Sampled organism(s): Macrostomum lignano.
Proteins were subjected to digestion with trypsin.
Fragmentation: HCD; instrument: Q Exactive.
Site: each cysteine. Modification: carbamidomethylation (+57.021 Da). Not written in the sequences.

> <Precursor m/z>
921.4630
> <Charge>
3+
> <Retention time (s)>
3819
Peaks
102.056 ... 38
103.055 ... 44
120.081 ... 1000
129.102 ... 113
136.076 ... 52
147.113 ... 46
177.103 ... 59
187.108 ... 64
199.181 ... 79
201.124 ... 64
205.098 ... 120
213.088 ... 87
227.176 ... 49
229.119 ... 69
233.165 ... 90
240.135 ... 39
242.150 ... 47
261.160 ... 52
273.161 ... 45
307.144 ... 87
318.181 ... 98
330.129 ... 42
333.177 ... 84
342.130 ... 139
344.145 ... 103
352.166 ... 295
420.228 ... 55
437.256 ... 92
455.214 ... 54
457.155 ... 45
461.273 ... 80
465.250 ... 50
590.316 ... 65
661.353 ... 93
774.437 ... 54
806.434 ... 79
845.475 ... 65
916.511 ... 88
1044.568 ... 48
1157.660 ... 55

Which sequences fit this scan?
1. FGFLLDDVEDPDEILQAALAEKGEK, 0.99

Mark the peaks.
{"102.06": "E immonium", "120.08": "F immonium", "129.10": "y1-H2O", "147.11": "y1", "177.10": "a2", "199.18": "int LL-CO", "201.12": "int LD-CO", "205.10": "b2", "213.09": "int DP", "227.18": "int LL", "229.12": "int LD", "233.17": "int FL-CO", "242.15": "int LQ", "261.16": "int FL", "318.18": "int GFL", "330.13": "int DDV", "333.18": "y3", "342.13": "int EDP", "344.15": "int LDD", "352.17": "b3", "437.26": "a4", "455.21": "int PDEI", "457.16": "int EDPD", "461.27": "y4", "465.25": "b4", "590.32": "y5", "661.35": "y6", "774.44": "y7", "806.43": "y15^2", "845.48": "y8", "916.51": "y9", "1044.57": "y10", "1157.66": "y11"}

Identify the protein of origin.
Hyaluronan/mRNA-binding protein domain-containing protein (BOX15_Mlig000508g3, A0A267FZQ0), residues 16 to 40; it is shared, with other genes numbering 1.

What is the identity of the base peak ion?
The signal at m/z 120.081 corresponds to F immonium, namely the immonium ion of phenylalanine.

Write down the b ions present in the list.
b2, b3 and b4.